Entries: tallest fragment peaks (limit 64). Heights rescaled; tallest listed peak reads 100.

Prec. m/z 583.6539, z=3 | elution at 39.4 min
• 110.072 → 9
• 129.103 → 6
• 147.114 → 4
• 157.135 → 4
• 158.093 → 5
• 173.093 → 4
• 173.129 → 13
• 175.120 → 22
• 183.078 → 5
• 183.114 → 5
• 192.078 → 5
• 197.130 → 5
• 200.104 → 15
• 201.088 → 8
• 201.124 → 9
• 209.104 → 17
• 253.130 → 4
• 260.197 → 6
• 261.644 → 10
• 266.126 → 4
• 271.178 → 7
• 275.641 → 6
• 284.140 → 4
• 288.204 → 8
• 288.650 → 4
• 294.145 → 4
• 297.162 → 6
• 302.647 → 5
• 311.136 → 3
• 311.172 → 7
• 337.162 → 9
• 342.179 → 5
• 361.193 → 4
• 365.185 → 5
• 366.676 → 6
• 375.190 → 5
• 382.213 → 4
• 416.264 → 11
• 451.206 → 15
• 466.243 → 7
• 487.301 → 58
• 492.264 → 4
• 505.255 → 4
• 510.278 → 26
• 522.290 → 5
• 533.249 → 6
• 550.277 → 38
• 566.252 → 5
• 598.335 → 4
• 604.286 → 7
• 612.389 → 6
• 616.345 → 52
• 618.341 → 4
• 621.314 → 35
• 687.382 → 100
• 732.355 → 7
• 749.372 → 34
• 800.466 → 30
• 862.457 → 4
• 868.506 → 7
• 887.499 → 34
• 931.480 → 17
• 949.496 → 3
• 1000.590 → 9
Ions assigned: y1 +R at 175.12, y2 +L at 288.20, y3 +Q at 416.26, y4 +A at 487.30, y5 +E at 616.35, y6 +A at 687.38, y7 +L at 800.47, y8 +S at 887.50, y9 +L at 1000.59, b2 +AH at 209.10, b3 +Q at 337.16, b4 +N at 451.21, b5 +V at 550.28, b5²⁺ at 275.64, b6 +A at 621.31, b7 +Q at 749.37, b7²⁺ at 375.19, b8 +L at 862.46, b9 +S at 949.50, y1-NH3 at 158.09, y2-NH3 at 271.18, y5-H2O at 598.34, b5-NH3 at 533.25, b6-NH3 at 604.29, b6-NH3²⁺ at 302.65, b7-NH3²⁺ at 366.68, b9-H2O at 931.48, b9-H2O²⁺ at 466.24, internal-AE-CO at 173.09, internal-LS-CO at 173.13, internal-AE-H2O at 183.08, internal-LS-H2O at 183.11, internal-AQ at 200.10, internal-AE at 201.09, internal-LS at 201.12, internal-HQ at 266.13, internal-QNV at 342.18, imm H at 110.07
Best candidate: AHQNVAQLSLAEAQLR
Confidence: 99%
Formula: C74H125N25O24; Intensity explained: 80%; Cleavages seen: 14 of 15; Precursor neutral mass: 1747.940 Da

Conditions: The sample was prepared from Homo sapiens. Peptide fragmentation: HCD.